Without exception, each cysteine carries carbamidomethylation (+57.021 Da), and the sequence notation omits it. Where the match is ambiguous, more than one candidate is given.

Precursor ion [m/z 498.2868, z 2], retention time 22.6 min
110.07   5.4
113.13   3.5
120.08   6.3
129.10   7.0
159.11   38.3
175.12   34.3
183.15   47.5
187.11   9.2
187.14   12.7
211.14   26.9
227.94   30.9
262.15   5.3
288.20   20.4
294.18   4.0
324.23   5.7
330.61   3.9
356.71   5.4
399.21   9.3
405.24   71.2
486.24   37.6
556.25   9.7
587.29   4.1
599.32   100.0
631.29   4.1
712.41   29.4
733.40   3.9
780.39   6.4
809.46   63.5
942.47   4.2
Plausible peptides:
* SVPIISHSR 0.99
Monoisotopic mass: 994.5560 Da; Error: +3.1 ppm; Matched intensity: 80%; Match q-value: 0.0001
Marked peaks:
ion	m/z
imm(H)	110.07
a2	159.11
y1	175.12
PI-CO internal	183.15
b2	187.11
PI internal	211.14
y2	262.15
PII internal	324.23
y6++	356.71
y3	399.21
y7++	405.24
y4	486.24
y5	599.32
y6	712.41
y7	809.46

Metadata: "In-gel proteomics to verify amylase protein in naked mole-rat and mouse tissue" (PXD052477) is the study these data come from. The study covers Mus musculus and Heterocephalus glaber. Tissue homogenized in RIPA, SDS-PAGE, gel bands (22-65 kDa) excised, reduced, alkylated, trypsin digested, StageTip cleanup; nanoLC C18 on Orbitrap Exploris 480 with FAIMS (-40/-60 V), DDA top 12. enzyme=trypsin. Fragment spectra were generated by HCD and measured on Orbitrap Exploris 480.